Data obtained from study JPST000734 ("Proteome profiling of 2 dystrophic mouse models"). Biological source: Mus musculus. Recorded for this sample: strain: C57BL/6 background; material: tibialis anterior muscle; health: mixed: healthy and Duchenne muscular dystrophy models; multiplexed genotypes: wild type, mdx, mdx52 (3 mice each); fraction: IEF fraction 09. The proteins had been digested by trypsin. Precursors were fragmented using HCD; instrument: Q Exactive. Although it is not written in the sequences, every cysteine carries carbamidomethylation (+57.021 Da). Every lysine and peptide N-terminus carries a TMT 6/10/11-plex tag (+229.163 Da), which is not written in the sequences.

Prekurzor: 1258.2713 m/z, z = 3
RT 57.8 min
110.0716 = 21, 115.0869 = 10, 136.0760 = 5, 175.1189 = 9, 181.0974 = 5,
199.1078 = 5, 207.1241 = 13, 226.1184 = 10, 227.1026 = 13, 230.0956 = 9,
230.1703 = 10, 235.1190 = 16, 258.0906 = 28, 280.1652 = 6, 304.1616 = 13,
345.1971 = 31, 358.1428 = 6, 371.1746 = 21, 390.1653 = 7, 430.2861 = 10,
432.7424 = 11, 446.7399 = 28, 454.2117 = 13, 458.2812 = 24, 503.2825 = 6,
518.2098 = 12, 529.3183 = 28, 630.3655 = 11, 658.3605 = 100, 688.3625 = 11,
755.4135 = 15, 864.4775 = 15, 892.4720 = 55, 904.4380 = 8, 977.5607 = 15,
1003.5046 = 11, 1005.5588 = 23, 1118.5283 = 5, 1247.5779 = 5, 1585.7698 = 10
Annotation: 175.1189 is y1 +R, 304.1616 is y2 +E, 688.3625 is y6, 904.4380 is y8 +SE, 1003.5046 is y9 +V, 1118.5283 is y10 +D, 1247.5779 is y11 +E, 1585.7698 is y14 +PQI, 345.1971 is b1 +D, 458.2812 is b2 +I, 529.3183 is b3 +A, 658.3605 is b4 +E, 755.4135 is b5 +P, 892.4720 is b6 +H, 446.7399 is b6++, 1005.5588 is b7 +I, 503.2825 is b7++, 430.2861 is a2, 630.3655 is a4, 864.4775 is a6, 977.5607 is a7, 199.1078 is internal EP-CO, 207.1241 is internal PH-CO, 226.1184 is internal PQ, 227.1026 is internal EP, 230.0956 is internal PC-CO, 235.1190 is internal PH, 258.0906 is internal PC, 371.1746 is internal IPC, 390.1653 is internal PEY, 518.2098 is internal PCLM[+15.9949], 110.0716 is imm. H, 136.0760 is imm. Y, 230.1703 is tag ion
First choice: DIAEPHIPCLM[+15.9949]PEYFEPQIEDVSEAALEER
Estimated probability: 0.99
Chemical formula: C163[13C]4H255N38[15N]O56S2
Calculated monoisotopic mass: 3771.7851 Da
Precursor error: +1.9 ppm
Bond coverage: 15 of 29
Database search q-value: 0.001
Taxon: Mus musculus